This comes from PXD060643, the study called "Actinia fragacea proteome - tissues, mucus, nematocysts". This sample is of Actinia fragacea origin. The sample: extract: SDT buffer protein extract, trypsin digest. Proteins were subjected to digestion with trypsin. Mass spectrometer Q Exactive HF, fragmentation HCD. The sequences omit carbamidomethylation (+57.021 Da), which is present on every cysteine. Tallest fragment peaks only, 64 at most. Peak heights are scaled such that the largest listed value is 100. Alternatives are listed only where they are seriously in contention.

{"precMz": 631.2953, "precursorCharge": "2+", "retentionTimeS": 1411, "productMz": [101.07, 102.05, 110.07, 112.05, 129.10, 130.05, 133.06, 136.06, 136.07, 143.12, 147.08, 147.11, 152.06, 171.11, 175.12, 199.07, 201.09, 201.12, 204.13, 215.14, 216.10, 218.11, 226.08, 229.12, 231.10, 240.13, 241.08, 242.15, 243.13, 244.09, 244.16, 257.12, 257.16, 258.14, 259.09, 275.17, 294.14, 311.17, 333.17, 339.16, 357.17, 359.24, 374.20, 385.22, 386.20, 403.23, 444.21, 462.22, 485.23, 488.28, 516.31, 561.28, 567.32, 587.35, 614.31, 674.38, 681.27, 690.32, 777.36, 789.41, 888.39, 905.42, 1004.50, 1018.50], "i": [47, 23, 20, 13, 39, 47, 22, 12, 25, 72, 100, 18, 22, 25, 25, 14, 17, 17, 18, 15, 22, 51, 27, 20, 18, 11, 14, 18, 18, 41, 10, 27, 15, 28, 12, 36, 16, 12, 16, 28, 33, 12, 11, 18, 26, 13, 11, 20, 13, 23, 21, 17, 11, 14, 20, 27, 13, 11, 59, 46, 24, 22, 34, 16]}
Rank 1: ENLQSEVEEGK
How sure: 99%
Modified residues: none | Molecular formula: C51H84N14O23 | Monoisotopic mass: 1260.5834 Da | Precursor error: -5.8 ppm | Matched intensity: 33% | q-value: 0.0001 | Specificity: one end was not made by the enzyme
Fragment annotation: 101.07 -> imm. Q, 102.05 -> a1, 129.10 -> y1-H2O, 147.11 -> y1, 204.13 -> y2, 216.10 -> a2, 226.08 -> b2-H2O, 244.09 -> b2, 333.17 -> y3, 339.16 -> b3-H2O, 357.17 -> b3, 444.21 -> y4-H2O, 462.22 -> y4, 485.23 -> b4, 561.28 -> y5, 690.32 -> y6, 777.36 -> y7, 888.39 -> y8-NH3, 905.42 -> y8, 1018.50 -> y9